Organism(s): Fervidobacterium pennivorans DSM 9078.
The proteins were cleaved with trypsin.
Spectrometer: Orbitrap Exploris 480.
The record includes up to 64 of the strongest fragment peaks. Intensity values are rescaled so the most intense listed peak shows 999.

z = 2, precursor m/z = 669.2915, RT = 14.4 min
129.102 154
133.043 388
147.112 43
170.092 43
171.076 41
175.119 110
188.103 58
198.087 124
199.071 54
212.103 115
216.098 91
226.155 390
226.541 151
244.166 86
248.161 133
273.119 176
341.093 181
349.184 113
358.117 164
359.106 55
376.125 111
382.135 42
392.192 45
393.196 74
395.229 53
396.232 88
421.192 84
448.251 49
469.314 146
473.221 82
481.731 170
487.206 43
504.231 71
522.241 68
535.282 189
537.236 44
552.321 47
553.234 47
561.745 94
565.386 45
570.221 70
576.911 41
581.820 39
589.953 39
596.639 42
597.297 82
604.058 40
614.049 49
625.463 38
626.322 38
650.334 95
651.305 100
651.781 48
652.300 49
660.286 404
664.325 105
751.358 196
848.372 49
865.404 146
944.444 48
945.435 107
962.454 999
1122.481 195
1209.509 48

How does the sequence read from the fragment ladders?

The precursor, m/z 669.2915 with charge state 2+, has neutral mass 1336.568 Da.

y-ion ladder, read starting at the C-terminus, from H2O plus a proton (19.018):
y1 175.119: +156.101 = R
y3 349.184: +174.065 = maybe S + S
y4 448.251: +99.067 = V
y5 535.282: +87.031 = S
y6 664.325: +129.043 = E
y7 751.358: +87.033 = S
y8 865.404: +114.046 = N
y9 962.454: +97.050 = P
y10 1122.481: +160.027 = C(+57.02)
y11 1209.509: +87.028 = S
Remainder from the last y ion to MH+: 128.07 = Q

b series, N-terminal residue first, counted from a proton (1.007):
b2 216.098: +215.091 = a gap, perhaps N + T, or Q + S
b3 376.125: +160.027 = C(+57.02)

Putting the steps together: QSC[Carbamidomethyl]PNSESV[174.065 Da]R. This is not a full sequence.

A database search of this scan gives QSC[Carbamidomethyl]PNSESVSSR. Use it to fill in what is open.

- SS: calculated 174.064, observed 174.065
The whole peptide comes to 1336.568 Da, against 1336.568 measured.

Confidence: near certain, 99%
Labelled peaks: C(cam) immonium (133.043); y1 (175.119); a2 (188.103); b2-H2O (198.087); b2-NH3 (199.071); int PN (212.103); b2 (216.098); y3 (349.184); b3-H2O (358.117); b3-NH3 (359.106); b3 (376.125); y4 (448.251); y9-NH3^2+ (473.221); y9^2+ (481.731); y5 (535.282); y10-NH3^2+ (553.234); y10^2+ (561.745); precursor-H2O^2+ (660.286); y6 (664.325); y7 (751.358); y8-NH3 (848.372); y8 (865.404); y9-H2O (944.444); y9-NH3 (945.435); y9 (962.454); y10 (1122.481); y11 (1209.509)